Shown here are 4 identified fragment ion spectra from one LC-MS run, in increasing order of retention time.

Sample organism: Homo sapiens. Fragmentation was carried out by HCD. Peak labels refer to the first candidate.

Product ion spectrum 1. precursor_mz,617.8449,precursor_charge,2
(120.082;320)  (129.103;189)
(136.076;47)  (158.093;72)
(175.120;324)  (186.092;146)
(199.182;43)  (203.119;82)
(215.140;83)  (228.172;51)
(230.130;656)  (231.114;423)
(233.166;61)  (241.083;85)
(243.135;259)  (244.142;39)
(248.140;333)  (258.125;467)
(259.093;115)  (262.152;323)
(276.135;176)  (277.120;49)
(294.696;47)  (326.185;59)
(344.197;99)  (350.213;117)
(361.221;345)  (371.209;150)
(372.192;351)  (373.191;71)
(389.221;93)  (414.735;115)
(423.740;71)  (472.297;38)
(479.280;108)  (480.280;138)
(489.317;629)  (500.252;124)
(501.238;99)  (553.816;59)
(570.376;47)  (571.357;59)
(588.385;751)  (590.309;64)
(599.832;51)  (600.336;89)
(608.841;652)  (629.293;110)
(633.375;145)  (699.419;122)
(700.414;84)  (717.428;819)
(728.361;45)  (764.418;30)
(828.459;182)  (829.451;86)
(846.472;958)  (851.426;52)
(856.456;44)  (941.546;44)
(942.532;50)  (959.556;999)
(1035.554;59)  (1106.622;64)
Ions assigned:
y1	175.120
y2	262.152
y3	361.221
y4	489.317
y5	588.385
y5^2+	294.696
y6	717.428
y7	846.472
y7^2+	423.740
y8	959.556
y8^2+	480.280
y9	1106.622
y9^2+	553.816
b2	276.135
b3	389.221
y1-17	158.093
y2-18	244.142
y3-17	344.197
y5-18	570.376
y5-17	571.357
y6-18	699.419
y6-18^2+	350.213
y7-18	828.459
y7-17	829.451
y7-18^2+	414.735
y8-18	941.546
y8-17	942.532
b2-18	258.125
b3-18	371.209
b3-17	372.192
b4-18	500.252
b4-17	501.238
b5-18	629.293
b6-18	728.361
b7-18	856.456
a2	248.140
p-18^2+	608.841
int LE-28	215.140
int VK	228.172
int EE-18	241.083
int LE	243.135
int EE	259.093
immonium F	120.082
Suggested sequence: QFLEEVKVSR
How sure: secure, 99%
Mods: none
Explained intensity: 80%
Protein: T-complex protein 1 subunit zeta (CCT6A, P40227)
Species: Homo sapiens

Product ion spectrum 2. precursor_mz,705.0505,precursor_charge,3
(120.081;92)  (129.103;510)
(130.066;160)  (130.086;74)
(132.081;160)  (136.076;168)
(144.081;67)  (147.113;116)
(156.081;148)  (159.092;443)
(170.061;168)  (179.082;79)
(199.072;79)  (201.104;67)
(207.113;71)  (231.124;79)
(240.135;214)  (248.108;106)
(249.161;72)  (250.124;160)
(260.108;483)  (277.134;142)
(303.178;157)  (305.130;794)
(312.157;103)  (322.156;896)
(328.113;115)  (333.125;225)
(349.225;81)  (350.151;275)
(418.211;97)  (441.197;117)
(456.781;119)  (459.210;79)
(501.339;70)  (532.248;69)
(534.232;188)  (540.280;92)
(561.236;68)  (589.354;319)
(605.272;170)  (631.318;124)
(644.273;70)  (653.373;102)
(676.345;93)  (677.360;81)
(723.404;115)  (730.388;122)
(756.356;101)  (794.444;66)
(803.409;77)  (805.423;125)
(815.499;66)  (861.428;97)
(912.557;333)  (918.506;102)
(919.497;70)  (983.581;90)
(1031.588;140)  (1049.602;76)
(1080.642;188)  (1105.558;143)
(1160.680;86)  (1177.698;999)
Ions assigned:
y1	147.113
y4	501.339
y7	815.499
y8	912.557
y8^2+	456.781
y9	983.581
y10	1080.642
y11	1177.698
y11^2+	589.354
b2	350.151
y1-18	129.103
y1-17	130.086
y11-17	1160.680
a2	322.156
int LDTE	459.210
int PSQVQ	540.280
immonium Y	136.076
immonium W	159.092
Suggested sequence: WYLDTEKPPAPSQVQLIK
How sure: probable, 90%
Mods: none
Explained intensity: 44%
Protein: Host cell factor 2 (HCFC2, Q9Y5Z7)
Species: Homo sapiens

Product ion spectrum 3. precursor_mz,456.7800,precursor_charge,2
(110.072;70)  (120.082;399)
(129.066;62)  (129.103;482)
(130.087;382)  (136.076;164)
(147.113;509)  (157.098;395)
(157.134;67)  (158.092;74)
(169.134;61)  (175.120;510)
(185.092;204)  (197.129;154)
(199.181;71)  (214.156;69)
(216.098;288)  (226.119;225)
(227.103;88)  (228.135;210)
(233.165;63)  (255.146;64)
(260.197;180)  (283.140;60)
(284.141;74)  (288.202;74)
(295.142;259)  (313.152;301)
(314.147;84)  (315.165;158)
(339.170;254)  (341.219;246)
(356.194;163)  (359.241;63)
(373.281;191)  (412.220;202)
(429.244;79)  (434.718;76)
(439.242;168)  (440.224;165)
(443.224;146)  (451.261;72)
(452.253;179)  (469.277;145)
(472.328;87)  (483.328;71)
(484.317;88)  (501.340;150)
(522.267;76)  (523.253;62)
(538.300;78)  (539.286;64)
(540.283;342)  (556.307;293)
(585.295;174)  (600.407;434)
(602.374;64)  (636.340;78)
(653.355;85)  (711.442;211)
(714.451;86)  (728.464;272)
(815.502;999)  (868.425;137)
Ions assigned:
y1	147.113
y2	260.197
y3	373.281
y4	501.340
y5	600.407
y6	728.464
y7	815.502
b2	185.092
b3	313.152
b4	412.220
b5	540.283
b6	653.355
y1-18	129.103
y1-17	130.087
y4-18	483.328
y4-17	484.317
y6-17	711.442
b3-18	295.142
b5-18	522.267
b5-17	523.253
b6-17	636.340
a2	157.098
int SQ	216.098
int QV	228.135
int SQV	315.165
int VQL	341.219
int QVQ	356.194
int SQVQ	443.224
int QVQL	469.277
Suggested sequence: PSQVQLIK
How sure: secure, 99%
Mods: none
Explained intensity: 62%
Protein: Host cell factor 2 (HCFC2, Q9Y5Z7)
Species: Homo sapiens

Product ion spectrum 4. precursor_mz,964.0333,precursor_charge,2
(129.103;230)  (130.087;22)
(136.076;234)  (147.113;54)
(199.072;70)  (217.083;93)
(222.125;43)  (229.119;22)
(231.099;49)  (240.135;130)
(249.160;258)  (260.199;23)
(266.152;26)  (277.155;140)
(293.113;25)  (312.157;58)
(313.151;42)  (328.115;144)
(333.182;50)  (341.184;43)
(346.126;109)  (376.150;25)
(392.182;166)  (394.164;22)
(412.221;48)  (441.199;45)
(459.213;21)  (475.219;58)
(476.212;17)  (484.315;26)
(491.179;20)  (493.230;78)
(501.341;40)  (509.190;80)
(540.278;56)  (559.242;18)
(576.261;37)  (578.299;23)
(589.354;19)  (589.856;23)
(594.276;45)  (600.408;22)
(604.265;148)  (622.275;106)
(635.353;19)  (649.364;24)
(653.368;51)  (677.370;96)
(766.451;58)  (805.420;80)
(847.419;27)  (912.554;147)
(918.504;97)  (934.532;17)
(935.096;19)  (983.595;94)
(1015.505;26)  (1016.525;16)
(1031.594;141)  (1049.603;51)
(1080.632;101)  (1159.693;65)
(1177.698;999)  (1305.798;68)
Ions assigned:
y1	147.113
y2	260.199
y4	501.341
y5	600.408
y8	912.554
y9	983.595
y10	1080.632
y11	1177.698
y11^2+	589.354
y12	1305.798
b2	277.155
b3	392.182
b4	493.230
b5	622.275
b7	847.419
b9	1015.505
y1-18	129.103
y1-17	130.087
y4-17	484.315
y11-18	1159.693
b4-18	475.219
b5-18	604.265
a2	249.160
a5	594.276
int DT-18	199.072
int DT	217.083
int LD	229.119
int TE	231.099
int PPA	266.152
int PSQ	313.151
int DTE-18	328.115
int DTE	346.126
int PSQV	412.221
int LDTE	459.213
int PSQVQ	540.278
int PPAPSQ	578.299
int PSQVQL	653.368
immonium Y	136.076
y11^2+ isotope	589.856
Suggested sequence: YLDTEKPPAPSQVQLIK
How sure: secure, 99%
Mods: none
Explained intensity: 76%
Protein: Host cell factor 2 (HCFC2, Q9Y5Z7)
Species: Homo sapiens